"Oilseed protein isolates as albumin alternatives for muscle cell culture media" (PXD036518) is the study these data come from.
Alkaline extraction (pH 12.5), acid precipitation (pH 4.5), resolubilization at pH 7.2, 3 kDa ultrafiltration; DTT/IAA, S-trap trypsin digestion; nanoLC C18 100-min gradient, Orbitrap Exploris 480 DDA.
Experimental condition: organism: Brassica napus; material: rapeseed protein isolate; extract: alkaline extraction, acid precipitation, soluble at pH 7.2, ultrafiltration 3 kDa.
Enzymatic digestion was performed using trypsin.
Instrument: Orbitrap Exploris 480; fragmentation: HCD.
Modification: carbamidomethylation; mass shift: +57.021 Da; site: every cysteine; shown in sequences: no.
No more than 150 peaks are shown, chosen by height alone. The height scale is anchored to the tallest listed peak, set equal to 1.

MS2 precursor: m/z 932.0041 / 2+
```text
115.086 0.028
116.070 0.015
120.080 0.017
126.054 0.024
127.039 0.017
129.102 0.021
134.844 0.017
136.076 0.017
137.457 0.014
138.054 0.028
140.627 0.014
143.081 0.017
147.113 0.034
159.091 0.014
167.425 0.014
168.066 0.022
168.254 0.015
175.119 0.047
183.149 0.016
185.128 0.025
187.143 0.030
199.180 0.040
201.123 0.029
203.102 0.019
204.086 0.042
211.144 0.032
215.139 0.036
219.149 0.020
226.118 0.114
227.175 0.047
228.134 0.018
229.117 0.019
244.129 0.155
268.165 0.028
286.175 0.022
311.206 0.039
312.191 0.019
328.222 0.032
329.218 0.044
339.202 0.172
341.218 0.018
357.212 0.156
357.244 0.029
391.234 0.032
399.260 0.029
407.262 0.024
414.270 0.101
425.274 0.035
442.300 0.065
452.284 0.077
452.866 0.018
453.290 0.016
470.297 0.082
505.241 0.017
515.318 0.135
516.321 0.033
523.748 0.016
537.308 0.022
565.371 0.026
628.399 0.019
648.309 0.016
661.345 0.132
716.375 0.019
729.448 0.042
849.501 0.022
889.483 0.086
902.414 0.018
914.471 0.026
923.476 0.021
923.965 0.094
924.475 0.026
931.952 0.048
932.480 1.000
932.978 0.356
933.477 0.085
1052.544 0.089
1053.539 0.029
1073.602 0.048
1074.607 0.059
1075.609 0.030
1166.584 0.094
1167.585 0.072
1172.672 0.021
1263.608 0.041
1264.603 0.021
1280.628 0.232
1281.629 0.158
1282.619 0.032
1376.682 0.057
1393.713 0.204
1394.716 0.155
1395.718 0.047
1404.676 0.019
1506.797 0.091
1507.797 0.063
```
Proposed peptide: AATLLLNNYCTITGPLK
P(correct): 0.99
Explained intensity: 54%; Cleavages seen: 13 of 16; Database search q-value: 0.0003
Interpreted peaks: 1280.63 (y11), 1393.71 (y12), 339.20 (b4-H2O), 1281.63 (y11 13C), 357.21 (b4), 1394.72 (y12 13C), 244.13 (b3), 515.32 (y5), 226.12 (b3-H2O), 414.27 (y4), 1166.58 (y10), 1506.80 (y13), 1052.54 (y9), 889.48 (y8), 470.30 (b5), 452.28 (b5-H2O), 1167.59 (y10 13C), 442.30 (a5), 1507.80 (y13 13C), 1376.68 (y12-NH3), 227.18 (LL internal), 1395.72 (y12 13C2), 329.22 (a4), 729.45 (y7), 1263.61 (y11-NH3), 199.18 (LL-CO internal), 215.14 (TL internal), 147.11 (y1), 516.32 (y5 13C), 328.22 (TLL internal), 211.14 (PL internal), 187.14 (TL-CO internal), 399.26 (ATLL internal), 1053.54 (y9 13C), 115.09 (a2), 268.17 (GPL internal), 565.37 (b6-H2O), 286.18 (ATL internal), 129.10 (y1-H2O), 1264.60 (y11-NH3 13C), 628.40 (y6), 228.13 (LN internal), 341.22 (LLN internal), 505.24 (LNNY internal), 136.08 (immonium Y), 143.08 (b2), 453.29 (b5-H2O 13C), 183.15 (PL-CO internal)